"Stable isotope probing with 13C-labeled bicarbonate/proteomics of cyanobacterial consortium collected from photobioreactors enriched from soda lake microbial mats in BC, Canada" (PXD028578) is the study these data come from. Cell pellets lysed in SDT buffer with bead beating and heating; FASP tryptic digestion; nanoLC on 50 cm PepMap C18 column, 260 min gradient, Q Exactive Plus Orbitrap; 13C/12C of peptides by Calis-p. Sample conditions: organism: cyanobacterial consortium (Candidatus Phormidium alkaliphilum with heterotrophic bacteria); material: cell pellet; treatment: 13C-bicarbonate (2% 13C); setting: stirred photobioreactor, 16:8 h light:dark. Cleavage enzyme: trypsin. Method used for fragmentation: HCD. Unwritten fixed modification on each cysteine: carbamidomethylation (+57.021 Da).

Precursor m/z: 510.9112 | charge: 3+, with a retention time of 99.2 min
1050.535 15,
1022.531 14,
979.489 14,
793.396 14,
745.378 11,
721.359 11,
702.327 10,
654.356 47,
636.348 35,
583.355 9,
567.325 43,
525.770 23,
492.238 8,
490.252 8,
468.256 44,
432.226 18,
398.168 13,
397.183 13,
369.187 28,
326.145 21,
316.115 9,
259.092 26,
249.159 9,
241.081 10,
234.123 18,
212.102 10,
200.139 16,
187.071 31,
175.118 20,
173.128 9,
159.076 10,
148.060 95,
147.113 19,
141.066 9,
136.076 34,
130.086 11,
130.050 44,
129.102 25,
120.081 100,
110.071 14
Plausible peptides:
1) RPDVVSPGGNAFGEE [secure]
Modifications: none
Share of listed intensity explained: 69%
Backbone bonds with an ion: 7 of 14
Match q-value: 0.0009
Measured neutral mass: 1529.712 Da
Specificity: one end was not made by the enzyme
Order not fixed by the main ion series: R1-D3, P7-N10, F12-E14
Fragment annotation: 148.06 y1, 369.19 b3, 468.26 b4, 567.33 b5, 654.36 b6, 979.49 b10, 490.25 b10(2+), 1050.54 b11, 525.77 b11(2+), 130.05 y1-H2O, 259.09 y2-H2O, 316.12 y3-H2O, 636.35 b6-H2O, 1022.53 a11, 159.08 internal GE-CO, 187.07 internal GE, 212.10 internal PGG, 326.15 internal PGGN, 397.18 internal PGGNA, 120.08 imm F